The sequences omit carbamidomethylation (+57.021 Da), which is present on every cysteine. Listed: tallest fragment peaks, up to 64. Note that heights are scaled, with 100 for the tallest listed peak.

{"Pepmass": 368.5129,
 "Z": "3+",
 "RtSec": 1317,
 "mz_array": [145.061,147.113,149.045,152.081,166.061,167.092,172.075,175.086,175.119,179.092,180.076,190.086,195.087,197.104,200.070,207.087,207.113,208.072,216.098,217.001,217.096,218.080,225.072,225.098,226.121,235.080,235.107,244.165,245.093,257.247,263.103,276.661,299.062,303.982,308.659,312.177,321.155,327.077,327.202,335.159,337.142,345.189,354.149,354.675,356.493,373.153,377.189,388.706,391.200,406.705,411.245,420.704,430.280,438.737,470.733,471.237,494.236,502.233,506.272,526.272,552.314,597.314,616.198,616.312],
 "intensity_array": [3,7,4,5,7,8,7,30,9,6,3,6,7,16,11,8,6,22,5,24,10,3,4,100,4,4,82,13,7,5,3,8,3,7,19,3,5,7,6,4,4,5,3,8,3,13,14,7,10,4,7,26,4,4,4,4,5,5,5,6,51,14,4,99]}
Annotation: 145.061: b2+ | 175.119: y1+ | 312.177: y2+ | 354.675: y6-NH3++ | 406.705: y7++ | 411.245: y3+ | 471.237: y8-H2O++ | 526.272: y4+ | 597.314: y5+
Top hit: GSFSQADVHR
Estimated probability: 90%
Mods: none
Molecular formula: C46H70N16O16
Monoisotopic mass: 1102.5156 Da
Bonds covered: 7 of 9
Residues whose order the peaks leave open: G1-S2, S4-Q5

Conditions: The analysed material came from Bos taurus. Recorded for this sample: material: hypothalamic arcuate nucleus. Digestion: trypsin. The fragmentation method was HCD, and the measurements were made on Q Exactive HF.